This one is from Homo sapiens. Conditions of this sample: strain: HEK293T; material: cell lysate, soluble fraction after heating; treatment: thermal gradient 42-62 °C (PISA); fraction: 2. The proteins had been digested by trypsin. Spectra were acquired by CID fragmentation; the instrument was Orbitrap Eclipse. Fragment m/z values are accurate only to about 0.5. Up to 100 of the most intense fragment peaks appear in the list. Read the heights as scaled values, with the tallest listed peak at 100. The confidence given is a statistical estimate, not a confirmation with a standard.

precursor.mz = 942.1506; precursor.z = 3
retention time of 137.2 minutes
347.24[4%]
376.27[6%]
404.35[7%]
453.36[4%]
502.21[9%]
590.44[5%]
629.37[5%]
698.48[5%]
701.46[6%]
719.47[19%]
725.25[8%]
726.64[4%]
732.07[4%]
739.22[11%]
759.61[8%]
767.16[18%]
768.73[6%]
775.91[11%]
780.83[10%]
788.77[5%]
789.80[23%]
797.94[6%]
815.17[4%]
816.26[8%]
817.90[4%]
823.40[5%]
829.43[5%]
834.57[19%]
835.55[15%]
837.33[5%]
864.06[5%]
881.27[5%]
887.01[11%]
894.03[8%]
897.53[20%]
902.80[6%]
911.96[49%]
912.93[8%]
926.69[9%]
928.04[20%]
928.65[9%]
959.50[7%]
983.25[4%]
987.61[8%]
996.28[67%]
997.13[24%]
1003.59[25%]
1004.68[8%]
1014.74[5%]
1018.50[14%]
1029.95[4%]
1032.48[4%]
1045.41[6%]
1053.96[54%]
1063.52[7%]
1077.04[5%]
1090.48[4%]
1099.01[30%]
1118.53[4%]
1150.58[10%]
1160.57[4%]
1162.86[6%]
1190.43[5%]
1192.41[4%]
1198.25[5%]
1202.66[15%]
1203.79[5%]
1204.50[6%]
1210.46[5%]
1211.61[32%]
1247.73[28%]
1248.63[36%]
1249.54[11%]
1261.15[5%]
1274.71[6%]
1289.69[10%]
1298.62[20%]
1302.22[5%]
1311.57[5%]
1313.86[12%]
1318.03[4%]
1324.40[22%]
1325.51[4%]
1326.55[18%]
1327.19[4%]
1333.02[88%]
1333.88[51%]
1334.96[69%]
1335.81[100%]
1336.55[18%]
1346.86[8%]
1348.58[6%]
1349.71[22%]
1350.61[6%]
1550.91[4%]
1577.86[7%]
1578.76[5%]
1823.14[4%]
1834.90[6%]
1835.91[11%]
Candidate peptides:
1. [TMTpro]-VWEDRPSSAGSTPFPYNPLIMR	secure
Theoretical neutral mass: 2823.4339 Da
Mass error: -1.4 ppm
Bonds covered: 10 of 21
From protein: Nuclear receptor corepressor 2 (NCOR2, Q9Y618)
Precursor neutral mass: 2823.430 Da
Fragment matches: y5 = 629.37, y8 +PYN = 1003.59, y9 +F = 1150.58, y10 +P = 1247.73, y17 = 1834.90, y18 2+ +R = 996.28, y19 2+ +D = 1053.96, b1 +[TMTpro]-V = 404.35, b2 +W = 590.44, b3 +E = 719.47, b4 +D = 834.57, b11 2+ = 739.22, b12 +T = 1577.86, b12 2+ = 789.80, b17 2+ = 1099.01, b3-H2O = 701.46, a1 = 376.27, y8 isotope = 1004.68, b12 isotope = 1578.76